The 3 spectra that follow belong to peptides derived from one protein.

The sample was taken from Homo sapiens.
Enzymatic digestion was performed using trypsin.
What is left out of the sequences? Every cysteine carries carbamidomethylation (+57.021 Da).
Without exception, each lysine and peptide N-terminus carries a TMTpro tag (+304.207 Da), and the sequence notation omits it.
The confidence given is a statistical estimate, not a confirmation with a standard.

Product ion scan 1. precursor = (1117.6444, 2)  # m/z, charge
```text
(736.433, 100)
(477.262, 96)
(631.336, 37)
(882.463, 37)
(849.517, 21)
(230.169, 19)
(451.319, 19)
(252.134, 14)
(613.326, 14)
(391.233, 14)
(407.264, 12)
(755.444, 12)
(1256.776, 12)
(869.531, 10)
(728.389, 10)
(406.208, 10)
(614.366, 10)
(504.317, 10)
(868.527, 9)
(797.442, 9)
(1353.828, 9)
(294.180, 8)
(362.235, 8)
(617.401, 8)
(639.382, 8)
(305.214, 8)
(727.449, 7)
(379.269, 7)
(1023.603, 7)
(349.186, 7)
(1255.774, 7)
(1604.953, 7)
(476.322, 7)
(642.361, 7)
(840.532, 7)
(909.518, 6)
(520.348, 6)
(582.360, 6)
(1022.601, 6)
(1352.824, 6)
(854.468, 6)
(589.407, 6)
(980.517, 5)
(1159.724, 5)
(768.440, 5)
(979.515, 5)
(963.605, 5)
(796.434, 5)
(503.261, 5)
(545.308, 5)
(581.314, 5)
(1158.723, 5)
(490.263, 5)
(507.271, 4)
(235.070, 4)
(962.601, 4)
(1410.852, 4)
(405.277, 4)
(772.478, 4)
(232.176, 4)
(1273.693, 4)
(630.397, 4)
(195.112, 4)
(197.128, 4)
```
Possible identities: {"GDPGPPGPPPVILPGMK": "99%"}
Explained peaks: 195.112 [PP internal], 197.128 [PV internal], 252.134 [PGP internal], 294.180 [PPV internal], 305.214 [intact tag], 349.186 [PGPP internal], 362.235 [b1], 391.233 [PPPV internal], 406.208 [PGPPG internal], 407.264 [PPVI internal], 451.319 [y1], 477.262 [b2], 503.261 [PGPPGP internal], 504.317 [PPPVI internal], 520.348 [PPVIL internal], 545.308 [PGPPPV internal], 582.360 [y2], 613.326 [b4-H2O], 617.401 [PPPVIL internal], 631.336 [b4], 639.382 [y3], 728.389 [b5], 736.433 [y4], 849.517 [y5], 854.468 [a7], 882.463 [b7], 962.601 [y6], 963.605 [y6 isotope], 979.515 [b8], 980.517 [b8 isotope], 1158.723 [y8], 1159.724 [y8 isotope], 1255.774 [y9], 1352.824 [y10], 1353.828 [y10 isotope]

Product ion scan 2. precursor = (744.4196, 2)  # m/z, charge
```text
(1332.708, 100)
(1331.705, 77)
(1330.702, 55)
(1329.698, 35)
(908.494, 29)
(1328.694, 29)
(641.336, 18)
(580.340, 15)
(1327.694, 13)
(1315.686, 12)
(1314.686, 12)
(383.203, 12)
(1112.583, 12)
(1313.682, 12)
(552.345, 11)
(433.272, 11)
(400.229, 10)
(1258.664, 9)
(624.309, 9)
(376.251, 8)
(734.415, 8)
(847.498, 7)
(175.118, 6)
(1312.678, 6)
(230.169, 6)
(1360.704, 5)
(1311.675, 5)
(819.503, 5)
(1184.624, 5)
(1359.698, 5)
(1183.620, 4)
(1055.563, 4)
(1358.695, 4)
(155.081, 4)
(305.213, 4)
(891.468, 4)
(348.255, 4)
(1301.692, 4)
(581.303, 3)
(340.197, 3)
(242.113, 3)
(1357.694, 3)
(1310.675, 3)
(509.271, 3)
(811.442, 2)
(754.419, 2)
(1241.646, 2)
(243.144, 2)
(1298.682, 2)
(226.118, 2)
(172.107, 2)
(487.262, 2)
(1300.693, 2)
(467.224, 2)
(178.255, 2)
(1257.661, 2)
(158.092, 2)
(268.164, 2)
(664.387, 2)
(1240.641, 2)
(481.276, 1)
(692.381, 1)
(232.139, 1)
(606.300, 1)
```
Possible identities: {"AGFPGLPGSPGAR": "99%"}
Explained peaks: 158.092 [y1-NH3], 175.118 [y1], 226.118 [PGA internal], 242.113 [PGS internal], 268.164 [PGL internal], 305.213 [intact tag], 348.255 [a1], 376.251 [b1], 383.203 [y4-NH3], 400.229 [y4], 433.272 [b2], 467.224 [PGSPGA internal], 487.262 [y5], 509.271 [PGLPGS internal], 552.345 [a3], 580.340 [b3], 624.309 [y7-NH3], 641.336 [y7], 734.415 [b5], 754.419 [y8], 811.442 [y9], 819.503 [a6], 847.498 [b6], 891.468 [y10-NH3], 908.494 [y10], 1055.563 [y11], 1112.583 [y12]

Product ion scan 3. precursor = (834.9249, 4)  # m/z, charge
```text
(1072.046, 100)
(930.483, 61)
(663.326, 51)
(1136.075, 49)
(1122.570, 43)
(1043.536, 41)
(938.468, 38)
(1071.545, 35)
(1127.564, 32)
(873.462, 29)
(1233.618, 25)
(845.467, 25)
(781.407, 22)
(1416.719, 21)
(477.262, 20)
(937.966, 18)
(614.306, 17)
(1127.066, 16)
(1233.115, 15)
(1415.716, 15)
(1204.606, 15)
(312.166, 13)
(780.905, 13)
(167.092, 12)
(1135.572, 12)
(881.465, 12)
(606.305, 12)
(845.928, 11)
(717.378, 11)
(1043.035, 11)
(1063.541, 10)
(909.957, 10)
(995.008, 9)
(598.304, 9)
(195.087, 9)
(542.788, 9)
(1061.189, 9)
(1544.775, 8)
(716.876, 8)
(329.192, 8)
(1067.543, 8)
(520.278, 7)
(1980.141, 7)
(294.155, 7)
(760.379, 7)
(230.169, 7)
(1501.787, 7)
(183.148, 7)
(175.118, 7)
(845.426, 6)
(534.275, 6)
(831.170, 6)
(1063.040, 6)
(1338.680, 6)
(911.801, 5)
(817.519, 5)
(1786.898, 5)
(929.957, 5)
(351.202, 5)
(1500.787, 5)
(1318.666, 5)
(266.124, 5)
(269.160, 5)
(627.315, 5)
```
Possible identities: {"GDEGPIGHQGPIGQEGAPGRPGSPGLPGMPGR": "99%"}
Explained peaks: 167.092 [GH-CO internal], 175.118 [y1], 195.087 [GH internal], 266.124 [HQ internal], 312.166 [y3-NH3], 329.192 [y3], 477.262 [b2], 534.275 [b8(2+)], 598.304 [b9(2+)], 606.305 [b3], 614.306 [y6], 663.326 [b4], 716.876 [y15(2+)], 717.378 [y15(2+) isotope], 760.379 [b5], 780.905 [y17(2+)], 781.407 [y17(2+) isotope], 845.426 [y18(2+)], 845.467 [a6], 845.928 [y18(2+) isotope], 873.462 [b6], 881.465 [y9], 930.483 [b7], 937.966 [y20(2+)], 938.468 [y20(2+) isotope], 1043.035 [y22(2+)], 1063.040 [y23-NH3(2+)], 1063.541 [y23-NH3(2+) isotope], 1067.543 [b8], 1071.545 [y23(2+)], 1122.570 [y12], 1127.066 [y24-NH3(2+)], 1127.564 [y24-NH3(2+) isotope], 1135.572 [y24(2+)], 1318.666 [y14-NH3], 1415.716 [y15-NH3], 1416.719 [y15-NH3 isotope], 1544.775 [b30-NH3(2+)]

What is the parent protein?
Collagen alpha-2(IV) chain (COL4A2, P08572).